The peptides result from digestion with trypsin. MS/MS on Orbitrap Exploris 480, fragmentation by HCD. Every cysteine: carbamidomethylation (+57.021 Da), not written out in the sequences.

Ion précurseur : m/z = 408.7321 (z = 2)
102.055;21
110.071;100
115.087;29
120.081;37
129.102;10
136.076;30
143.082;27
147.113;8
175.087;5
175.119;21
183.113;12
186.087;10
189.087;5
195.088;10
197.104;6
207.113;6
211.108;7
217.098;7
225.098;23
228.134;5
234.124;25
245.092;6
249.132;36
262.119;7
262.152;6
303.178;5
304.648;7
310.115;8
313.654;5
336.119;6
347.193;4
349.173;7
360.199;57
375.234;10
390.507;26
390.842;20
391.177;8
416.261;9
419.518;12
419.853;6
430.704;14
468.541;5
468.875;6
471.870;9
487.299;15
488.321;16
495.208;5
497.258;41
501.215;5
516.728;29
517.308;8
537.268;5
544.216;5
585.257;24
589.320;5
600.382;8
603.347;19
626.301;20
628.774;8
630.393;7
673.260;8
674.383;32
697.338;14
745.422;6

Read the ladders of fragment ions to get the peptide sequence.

The precursor has m/z 408.7321 and charge 2+, which gives a neutral mass of 815.450 Da.

y ladder, starting at 19.018 for water plus a proton, read from the C-terminus:
y1 175.119: +156.101 = R
y2 262.152: +87.033 = S
y3 375.234: +113.082 = L/I
y4 488.321: +113.087 = L/I
y5 603.347: +115.026 = D
y6 674.383: +71.036 = A
y7 745.422: +71.039 = A
From the last y ion up to MH+: 71.03 = A

The peptide comes out as AAADLISR, calculated mass 815.450 Da. The masses do not tell L from I, so that choice is not read from the ladders.

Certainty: 99%
Fragment matches:
674.383,y6
115.087,a2
143.082,b2
175.119,y1
603.347,y5
488.321,y4
375.234,y3
745.422,y7
262.152,y2
Probably co-isolated: LNFSHGDYAEHGQR (4+, m/z 408.44): b2 228.134, y2 303.178, y3 360.199, y4 497.258, y5 626.301, y6 697.338